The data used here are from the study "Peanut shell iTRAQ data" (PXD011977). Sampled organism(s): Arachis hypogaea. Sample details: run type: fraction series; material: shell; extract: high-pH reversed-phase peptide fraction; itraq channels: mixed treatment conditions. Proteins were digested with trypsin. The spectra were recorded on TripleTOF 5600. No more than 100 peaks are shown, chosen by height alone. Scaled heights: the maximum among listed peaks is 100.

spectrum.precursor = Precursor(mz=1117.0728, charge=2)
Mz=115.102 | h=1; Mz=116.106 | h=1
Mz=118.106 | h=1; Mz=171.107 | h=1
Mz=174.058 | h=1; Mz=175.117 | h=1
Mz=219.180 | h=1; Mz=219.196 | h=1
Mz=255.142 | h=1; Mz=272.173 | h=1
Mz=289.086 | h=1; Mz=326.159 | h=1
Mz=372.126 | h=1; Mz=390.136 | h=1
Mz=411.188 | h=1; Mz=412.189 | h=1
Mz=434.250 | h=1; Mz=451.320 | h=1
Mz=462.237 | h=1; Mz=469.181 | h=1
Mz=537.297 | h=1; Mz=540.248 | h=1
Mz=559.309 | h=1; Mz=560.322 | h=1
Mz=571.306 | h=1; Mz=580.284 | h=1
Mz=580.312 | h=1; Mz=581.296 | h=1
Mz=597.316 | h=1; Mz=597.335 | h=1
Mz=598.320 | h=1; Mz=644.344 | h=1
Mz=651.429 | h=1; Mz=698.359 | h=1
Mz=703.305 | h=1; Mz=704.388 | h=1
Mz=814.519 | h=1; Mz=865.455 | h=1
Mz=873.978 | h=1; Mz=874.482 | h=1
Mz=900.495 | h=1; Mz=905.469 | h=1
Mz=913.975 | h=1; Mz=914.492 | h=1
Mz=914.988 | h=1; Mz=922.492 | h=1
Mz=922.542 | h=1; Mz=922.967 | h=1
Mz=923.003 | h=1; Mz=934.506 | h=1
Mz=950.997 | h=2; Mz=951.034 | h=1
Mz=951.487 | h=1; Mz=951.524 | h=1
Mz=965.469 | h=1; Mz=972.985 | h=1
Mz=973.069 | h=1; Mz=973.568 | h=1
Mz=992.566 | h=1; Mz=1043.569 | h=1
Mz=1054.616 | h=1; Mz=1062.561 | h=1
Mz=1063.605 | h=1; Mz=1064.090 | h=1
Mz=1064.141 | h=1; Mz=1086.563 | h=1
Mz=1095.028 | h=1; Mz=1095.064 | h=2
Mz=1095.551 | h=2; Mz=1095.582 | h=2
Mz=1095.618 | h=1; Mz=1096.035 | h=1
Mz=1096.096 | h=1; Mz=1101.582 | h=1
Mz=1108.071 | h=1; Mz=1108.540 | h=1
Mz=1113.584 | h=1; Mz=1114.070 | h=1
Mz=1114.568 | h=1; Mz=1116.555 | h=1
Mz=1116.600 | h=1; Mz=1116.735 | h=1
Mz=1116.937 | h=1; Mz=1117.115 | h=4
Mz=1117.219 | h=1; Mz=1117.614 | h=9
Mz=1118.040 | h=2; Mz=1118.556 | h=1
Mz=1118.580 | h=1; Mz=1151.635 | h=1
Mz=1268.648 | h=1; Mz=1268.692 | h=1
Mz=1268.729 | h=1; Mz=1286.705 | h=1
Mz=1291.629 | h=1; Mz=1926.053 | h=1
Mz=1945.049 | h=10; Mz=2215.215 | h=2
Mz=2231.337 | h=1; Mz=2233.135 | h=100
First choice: [+42.0106]-MDTPPPQRPQTPFTPPMPR, toss-up, 60%
Precursor neutral mass: 2232.131 Da
Ions assigned:
115.10: reporter
116.11: reporter
118.11: reporter
174.06: b1
175.12: y1
255.14: y2-NH3
272.17: y2
289.09: b2
372.13: b3-H2O
390.14: b3
469.18: b4-H2O
580.28: y5-NH3
597.32: y5
698.36: y6
865.46: y15-NH3++
913.98: y16-NH3++
922.49: y16++
965.47: b8
1108.54: prec-NH3++
1268.65: y11
1291.63: b11
1945.05: y17